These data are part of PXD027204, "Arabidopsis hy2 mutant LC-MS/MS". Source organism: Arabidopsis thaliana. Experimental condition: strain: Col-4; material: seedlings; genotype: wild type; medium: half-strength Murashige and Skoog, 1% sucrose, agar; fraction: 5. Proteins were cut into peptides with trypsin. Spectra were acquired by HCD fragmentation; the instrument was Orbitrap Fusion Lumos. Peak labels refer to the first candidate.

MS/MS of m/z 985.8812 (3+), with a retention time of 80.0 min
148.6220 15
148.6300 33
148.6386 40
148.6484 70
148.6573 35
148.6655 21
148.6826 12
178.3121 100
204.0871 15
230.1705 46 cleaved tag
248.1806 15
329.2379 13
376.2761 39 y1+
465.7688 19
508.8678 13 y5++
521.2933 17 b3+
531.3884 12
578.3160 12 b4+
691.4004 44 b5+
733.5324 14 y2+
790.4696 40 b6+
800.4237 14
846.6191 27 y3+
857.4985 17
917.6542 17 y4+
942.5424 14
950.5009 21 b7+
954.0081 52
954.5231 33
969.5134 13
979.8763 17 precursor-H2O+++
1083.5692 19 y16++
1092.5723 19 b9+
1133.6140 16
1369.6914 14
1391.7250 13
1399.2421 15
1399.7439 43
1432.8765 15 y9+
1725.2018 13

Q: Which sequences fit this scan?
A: (+229.16)-GAYGIVC(+57.02)AATNSETGEEVAIK(+229.16)K(+229.16) (0.90)

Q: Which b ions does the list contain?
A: b3, b4, b5, b6, b7 and b9.

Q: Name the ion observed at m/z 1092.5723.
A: The peak at m/z 1092.5723 comes from b9+, that is, the first 9 residues (GAYGIVCAA), charge 1+.